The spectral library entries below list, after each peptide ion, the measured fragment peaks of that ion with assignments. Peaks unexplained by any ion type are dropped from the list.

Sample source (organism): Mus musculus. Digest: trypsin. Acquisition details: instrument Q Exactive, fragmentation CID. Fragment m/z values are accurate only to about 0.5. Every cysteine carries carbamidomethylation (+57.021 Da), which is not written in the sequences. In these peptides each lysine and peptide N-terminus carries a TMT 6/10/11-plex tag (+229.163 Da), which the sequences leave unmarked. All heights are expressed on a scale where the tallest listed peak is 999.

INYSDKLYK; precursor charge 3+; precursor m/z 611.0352
315.22 = 47 (a1)
343.26 = 74 (b1)
376.25 = 113 (y1)
457.37 = 48 (b2)
505.44 = 999 (y4++)
539.38 = 110 (y2)
652.36 = 64 (y3)
688.17 = 65 (y7++)
728.63 = 78 (b8++)
744.84 = 195 (y8++)
822.43 = 369 (b5)
823.44 = 170 (b5 13C)
Certainty: high

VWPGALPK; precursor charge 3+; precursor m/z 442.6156
376.30 = 365 (y1)
473.41 = 81 (y2)
475.90 = 170 (b7++)
584.27 = 999 (a3)
Certainty: fairly high

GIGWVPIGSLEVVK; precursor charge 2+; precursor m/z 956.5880
376.34 = 134 (y1)
400.31 = 57 (b2)
457.35 = 117 (b3)
475.38 = 75 (y2)
574.40 = 82 (y3)
615.44 = 252 (a4)
643.45 = 508 (b4)
644.43 = 123 (b4 13C)
703.56 = 55 (y4)
714.53 = 184 (a5)
742.54 = 587 (b5)
743.51 = 142 (b5 13C)
903.66 = 49 (y6)
960.63 = 70 (y7)
1152.76 = 91 (y9-H2O)
1170.80 = 999 (y9)
1171.80 = 435 (y9 13C)
1269.85 = 120 (y10)
1270.90 = 63 (y10 13C)
1338.64 = 81 (b11)
1512.95 = 67 (y12)
1536.90 = 67 (b13)
Certainty: high

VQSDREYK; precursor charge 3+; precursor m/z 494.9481
301.26 = 113 (a1)
329.29 = 140 (b1)
376.34 = 397 (y1)
408.33 = 222 (b5++)
412.89 = 999 (y4++)
457.34 = 143 (b2)
539.43 = 392 (y2)
540.43 = 163 (y2 13C)
544.43 = 204 (b3)
577.96 = 247 (y7++)
659.44 = 536 (b4)
660.41 = 153 (b4 13C)
668.49 = 196 (y3)
669.47 = 107 (y3 13C)
Certainty: high

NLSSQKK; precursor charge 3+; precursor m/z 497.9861
344.23 = 37 (b1)
359.30 = 20 (y1-NH3)
376.31 = 65 (y1)
457.32 = 25 (b2)
465.90 = 999 (y4-H2O++)
518.47 = 62 (y5++)
544.43 = 23 (b3)
Certainty: high